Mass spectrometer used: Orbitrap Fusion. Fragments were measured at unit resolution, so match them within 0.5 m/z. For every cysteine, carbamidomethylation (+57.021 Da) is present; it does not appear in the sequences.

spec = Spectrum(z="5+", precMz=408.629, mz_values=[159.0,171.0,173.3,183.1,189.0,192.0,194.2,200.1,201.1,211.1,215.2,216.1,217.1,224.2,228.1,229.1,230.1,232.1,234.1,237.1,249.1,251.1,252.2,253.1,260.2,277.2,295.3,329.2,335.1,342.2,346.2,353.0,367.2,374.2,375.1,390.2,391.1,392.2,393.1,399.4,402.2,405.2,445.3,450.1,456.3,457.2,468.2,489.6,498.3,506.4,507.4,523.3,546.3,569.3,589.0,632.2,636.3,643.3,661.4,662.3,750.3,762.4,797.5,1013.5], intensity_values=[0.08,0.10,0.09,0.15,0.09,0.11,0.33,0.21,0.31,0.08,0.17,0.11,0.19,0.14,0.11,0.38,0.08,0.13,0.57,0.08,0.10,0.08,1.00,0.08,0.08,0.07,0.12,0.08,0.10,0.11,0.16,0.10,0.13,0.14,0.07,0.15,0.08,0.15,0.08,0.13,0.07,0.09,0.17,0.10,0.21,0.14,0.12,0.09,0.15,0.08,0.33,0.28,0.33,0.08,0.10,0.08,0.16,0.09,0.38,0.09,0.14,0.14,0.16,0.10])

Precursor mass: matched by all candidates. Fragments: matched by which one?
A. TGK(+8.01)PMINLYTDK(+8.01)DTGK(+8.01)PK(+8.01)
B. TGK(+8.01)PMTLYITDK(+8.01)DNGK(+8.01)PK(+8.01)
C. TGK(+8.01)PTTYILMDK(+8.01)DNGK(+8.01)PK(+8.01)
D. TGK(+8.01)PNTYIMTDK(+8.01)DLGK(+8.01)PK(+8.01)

A

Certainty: confident, 99%
Fragment annotation: 159.0 b2, 234.1 y2-H2O, 252.2 y2, 277.2 b3-H2O, 295.3 b3, 374.2 b4-H2O, 392.2 b4, 399.4 y7(2+), 405.2 p-H2O(5+), 445.3 y4, 507.4 y9(2+), 523.3 b5, 546.3 y5, 589.0 y10(2+), 636.3 b6, 643.3 y6-H2O, 661.4 y6, 662.3 y6 iso1, 797.5 y7, 1013.5 y9